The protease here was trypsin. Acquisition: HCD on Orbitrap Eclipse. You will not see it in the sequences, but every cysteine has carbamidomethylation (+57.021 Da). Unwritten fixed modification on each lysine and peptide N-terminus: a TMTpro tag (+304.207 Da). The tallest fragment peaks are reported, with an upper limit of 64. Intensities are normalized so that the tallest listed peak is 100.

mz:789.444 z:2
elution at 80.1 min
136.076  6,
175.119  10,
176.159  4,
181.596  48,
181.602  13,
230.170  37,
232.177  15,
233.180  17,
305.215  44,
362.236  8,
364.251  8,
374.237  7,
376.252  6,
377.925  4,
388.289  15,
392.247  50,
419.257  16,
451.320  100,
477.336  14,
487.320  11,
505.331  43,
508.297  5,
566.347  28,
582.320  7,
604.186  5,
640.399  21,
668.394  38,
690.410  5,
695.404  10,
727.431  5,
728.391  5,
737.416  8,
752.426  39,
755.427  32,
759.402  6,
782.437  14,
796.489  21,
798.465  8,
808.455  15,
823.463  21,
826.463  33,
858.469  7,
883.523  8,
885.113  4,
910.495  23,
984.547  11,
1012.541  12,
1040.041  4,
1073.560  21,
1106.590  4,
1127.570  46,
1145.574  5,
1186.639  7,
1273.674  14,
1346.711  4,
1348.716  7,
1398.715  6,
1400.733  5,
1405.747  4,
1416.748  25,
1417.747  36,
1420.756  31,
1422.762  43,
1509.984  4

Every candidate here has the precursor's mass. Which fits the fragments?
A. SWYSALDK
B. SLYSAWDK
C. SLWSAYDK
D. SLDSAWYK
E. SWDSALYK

Pick B, SLYSAWDK.

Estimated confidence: 99%
Matched peaks: 136.076 (imm. Y); 305.215 (whole tag); 364.251 (a1); 392.247 (b1); 451.320 (y1); 477.336 (a2); 487.320 (b2-H2O); 505.331 (b2); 566.347 (y2); 640.399 (a3); 668.394 (b3); 727.431 (a4); 737.416 (b4-H2O); 752.426 (y3); 755.427 (b4); 798.465 (a5); 808.455 (b5-H2O); 823.463 (y4); 826.463 (b5); 910.495 (y5); 984.547 (a6); 1012.541 (b6); 1073.560 (y6); 1127.570 (b7); 1186.639 (y7)